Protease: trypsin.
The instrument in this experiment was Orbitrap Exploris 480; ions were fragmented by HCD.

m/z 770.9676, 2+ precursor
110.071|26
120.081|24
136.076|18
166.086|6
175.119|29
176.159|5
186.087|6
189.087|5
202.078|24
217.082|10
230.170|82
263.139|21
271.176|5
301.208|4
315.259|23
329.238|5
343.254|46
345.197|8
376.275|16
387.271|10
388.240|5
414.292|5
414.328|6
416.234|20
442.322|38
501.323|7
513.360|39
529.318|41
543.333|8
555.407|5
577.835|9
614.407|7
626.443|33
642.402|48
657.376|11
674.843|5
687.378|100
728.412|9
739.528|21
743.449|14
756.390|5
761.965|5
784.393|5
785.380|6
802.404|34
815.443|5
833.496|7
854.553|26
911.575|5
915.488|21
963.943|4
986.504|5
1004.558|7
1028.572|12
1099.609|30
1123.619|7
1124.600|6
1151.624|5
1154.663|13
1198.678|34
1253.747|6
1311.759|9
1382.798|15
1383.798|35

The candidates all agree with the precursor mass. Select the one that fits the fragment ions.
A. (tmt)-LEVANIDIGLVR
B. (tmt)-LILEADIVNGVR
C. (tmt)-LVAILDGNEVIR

C, sequence (tmt)-LVAILDGNEVIR.

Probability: 99%
Fragment assignments: y1 (175.119); intact tag (230.170); y2-NH3 (271.176); a1 (315.259); b1 (343.254); y3 (387.271); a2 (414.328); b2 (442.322); b3 (513.360); b4 (626.443); y6 (687.378); b5 (739.528); parent-H2O++ (761.965); y7-H2O (784.393); y7-NH3 (785.380); y7 (802.404); b6 (854.553); b7 (911.575); y8 (915.488); y9 (1028.572); y10 (1099.609); b9 (1154.663); y11 (1198.678)